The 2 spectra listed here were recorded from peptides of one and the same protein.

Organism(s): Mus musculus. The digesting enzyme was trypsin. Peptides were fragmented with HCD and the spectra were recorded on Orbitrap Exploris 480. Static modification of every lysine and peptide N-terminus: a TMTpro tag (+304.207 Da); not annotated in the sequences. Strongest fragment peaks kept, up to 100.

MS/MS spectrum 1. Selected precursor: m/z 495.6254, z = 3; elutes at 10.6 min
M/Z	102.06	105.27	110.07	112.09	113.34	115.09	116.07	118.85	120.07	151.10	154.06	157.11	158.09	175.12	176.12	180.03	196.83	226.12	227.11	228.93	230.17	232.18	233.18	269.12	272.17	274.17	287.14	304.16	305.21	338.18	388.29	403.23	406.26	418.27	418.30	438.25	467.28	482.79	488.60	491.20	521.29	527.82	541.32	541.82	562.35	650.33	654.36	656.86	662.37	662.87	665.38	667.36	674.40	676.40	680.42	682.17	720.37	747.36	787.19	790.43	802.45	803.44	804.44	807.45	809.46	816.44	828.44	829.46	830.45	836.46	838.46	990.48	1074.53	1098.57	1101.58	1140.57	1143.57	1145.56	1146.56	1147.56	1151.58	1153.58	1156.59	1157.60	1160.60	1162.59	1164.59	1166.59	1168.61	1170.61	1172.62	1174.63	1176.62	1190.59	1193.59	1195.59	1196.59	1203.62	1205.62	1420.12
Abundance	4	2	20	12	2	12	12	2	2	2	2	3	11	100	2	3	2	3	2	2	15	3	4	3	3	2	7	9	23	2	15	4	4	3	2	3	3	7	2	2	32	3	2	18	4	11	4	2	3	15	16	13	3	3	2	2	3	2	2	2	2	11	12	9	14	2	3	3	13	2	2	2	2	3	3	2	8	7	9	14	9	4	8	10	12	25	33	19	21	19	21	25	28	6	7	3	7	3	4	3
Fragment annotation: y_1 175.12; y_2 304.16; y_3 403.23; y_4^2 418.27; y_5^2 482.79; b_1 406.26; b_2 521.29; b_3 650.33; b_4^2 541.82; y_1-H2O 157.11; y_1-NH3 158.09; y_2-NH3 287.14; immonium E 102.06; immonium R-NH3 112.09; intact tag 305.21
Candidate sequences:
* TDEKVER (prob. 0.99)

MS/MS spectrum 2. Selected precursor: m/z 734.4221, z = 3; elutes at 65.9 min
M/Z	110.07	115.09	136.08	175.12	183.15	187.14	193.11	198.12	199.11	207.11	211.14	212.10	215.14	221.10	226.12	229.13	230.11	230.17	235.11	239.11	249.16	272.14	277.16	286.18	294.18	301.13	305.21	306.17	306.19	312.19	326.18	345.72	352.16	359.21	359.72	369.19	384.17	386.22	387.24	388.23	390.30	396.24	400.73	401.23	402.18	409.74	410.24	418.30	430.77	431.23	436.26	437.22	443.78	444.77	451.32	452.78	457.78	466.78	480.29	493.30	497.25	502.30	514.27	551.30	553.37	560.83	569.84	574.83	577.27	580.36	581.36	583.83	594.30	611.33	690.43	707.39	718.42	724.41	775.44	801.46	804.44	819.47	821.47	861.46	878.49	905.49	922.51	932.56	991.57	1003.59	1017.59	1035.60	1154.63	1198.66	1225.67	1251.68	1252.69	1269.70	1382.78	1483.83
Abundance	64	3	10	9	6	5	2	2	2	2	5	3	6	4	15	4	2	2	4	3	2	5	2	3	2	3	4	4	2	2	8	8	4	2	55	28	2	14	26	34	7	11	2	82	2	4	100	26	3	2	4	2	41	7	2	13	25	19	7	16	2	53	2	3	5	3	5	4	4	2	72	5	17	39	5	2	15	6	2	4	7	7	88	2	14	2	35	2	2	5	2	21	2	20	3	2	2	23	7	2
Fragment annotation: y_1 175.12; y_3 386.22; y_4 514.27; y_5 611.33; y_5^2 306.17; y_6 724.41; y_7 821.47; y_8 922.51; y_9 1035.60; y_10 1198.66; y_11 1269.70; y_12 1382.78; y_13 1483.83; b_1 418.30; b_2 581.36; b_3 718.42; b_3^2 359.72; b_4 819.47; b_4^2 410.24; b_5 932.56; b_5^2 466.78; b_6 1003.59; b_6^2 502.30; b_7^2 583.83; y_2-NH3 272.14; y_3-NH3 369.19; y_4-NH3 497.25; y_5-NH3 594.30; y_6-NH3 707.39; y_7-NH3 804.44; y_8-NH3 905.49; y_9-H2O 1017.59; y_11-H2O 1251.68; b_4-H2O 801.46; b_4-H2O^2 401.23; b_5-H2O^2 457.78; b_6-H2O^2 493.30; b_7-H2O^2 574.83; a_1 390.30; a_2 553.37; a_3 690.43; internal PL-CO 183.15; internal TI-CO 187.14; internal PQ-CO 198.12; internal TP 199.11; internal AY-CO 207.11; internal PL 211.14; internal PN 212.10; internal TI 215.14; internal HT-H2O 221.10; internal PQ 226.12; internal AY 235.11; internal HT 239.11; internal YL-CO 249.16; internal YL 277.16; internal TIA 286.18; internal LTP-H2O 294.18; internal YH 301.13; internal LTP 312.19; internal YHT-H2O 384.17; internal YHT 402.18; internal PLPQ 436.26; internal PQPN 437.22; immonium H 110.07; immonium Y 136.08; intact tag 305.21; y_11-H2O isotope 1252.69
Candidate sequences:
* IYHTIAYLTPLPQPNR (prob. 0.99)

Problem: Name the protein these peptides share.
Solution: Microsomal glutathione S-transferase 1 (Mgst1, Q91VS7).

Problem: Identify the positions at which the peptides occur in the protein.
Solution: TDEKVER (65-71), IYHTIAYLTPLPQPNR (115-130).

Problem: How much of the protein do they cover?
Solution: Sequence coverage: 23/155 residues, 15%.